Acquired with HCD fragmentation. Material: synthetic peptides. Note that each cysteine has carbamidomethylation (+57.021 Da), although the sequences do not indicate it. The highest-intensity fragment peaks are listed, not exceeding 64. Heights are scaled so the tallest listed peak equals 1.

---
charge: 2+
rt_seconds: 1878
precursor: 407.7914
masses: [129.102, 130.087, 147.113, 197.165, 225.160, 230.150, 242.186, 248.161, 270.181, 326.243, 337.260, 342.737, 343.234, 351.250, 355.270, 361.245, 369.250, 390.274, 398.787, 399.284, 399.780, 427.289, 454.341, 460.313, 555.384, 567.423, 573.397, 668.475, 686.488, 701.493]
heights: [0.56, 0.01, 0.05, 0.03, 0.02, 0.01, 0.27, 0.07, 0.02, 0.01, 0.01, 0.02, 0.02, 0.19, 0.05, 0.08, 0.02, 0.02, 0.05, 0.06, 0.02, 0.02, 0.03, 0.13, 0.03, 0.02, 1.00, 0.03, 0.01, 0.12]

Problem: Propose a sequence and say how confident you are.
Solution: LKLVLTK
Confidence: 0.99
Not ruled out: none found

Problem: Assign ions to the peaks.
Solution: 573.397 = y5 | 129.102 = y1-H2O | 242.186 = b2 | 351.250 = y6++ | 460.313 = y4 | 701.493 = y6 | 361.245 = y3 | 248.161 = y2 | 147.113 = y1 | 398.787 = p-H2O++ | 355.270 = b3 | 668.475 = b6 | 454.341 = b4 | 555.384 = y5-H2O | 567.423 = b5 | 225.160 = b2-NH3 | 427.289 = int(LVLT) | 342.737 = y6-NH3++ | 343.234 = y3-H2O | 337.260 = b3-H2O | 230.150 = y2-H2O | 326.243 = int(LVL) | 130.087 = y1-NH3

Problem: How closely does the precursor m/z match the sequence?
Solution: The calculated m/z comes out at 407.7917, for an error of -0.6 ppm.

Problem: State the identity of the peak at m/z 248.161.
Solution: That peak, m/z 248.161, is y2: the last 2 residues (TK), charge 1+.